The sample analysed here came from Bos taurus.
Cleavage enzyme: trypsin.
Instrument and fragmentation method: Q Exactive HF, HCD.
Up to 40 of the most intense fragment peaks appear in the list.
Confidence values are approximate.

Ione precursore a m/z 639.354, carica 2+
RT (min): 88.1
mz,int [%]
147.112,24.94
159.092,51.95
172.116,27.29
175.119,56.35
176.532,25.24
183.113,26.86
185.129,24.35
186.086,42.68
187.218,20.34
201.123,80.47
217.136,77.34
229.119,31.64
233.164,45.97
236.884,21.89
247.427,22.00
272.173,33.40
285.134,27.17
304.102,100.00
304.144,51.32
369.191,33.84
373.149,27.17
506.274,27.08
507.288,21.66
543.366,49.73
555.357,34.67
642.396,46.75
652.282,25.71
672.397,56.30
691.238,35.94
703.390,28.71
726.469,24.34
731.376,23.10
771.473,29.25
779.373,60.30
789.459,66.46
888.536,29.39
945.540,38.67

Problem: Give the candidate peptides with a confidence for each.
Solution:
#1 ANFGVFSVLAPR, 99%

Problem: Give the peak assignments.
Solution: [(175.119, "y1"), (272.173, "y2"), (555.357, "y5"), (642.396, "y6"), (789.459, "y7"), (888.536, "y8"), (945.540, "y9"), (186.086, "b2"), (373.149, "b4-NH3")]

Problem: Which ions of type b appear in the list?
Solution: b2.

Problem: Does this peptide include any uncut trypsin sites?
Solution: No.

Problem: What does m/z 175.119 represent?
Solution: The peak at m/z 175.119 is the ion y1, which here means the last residue (R), charge 1+.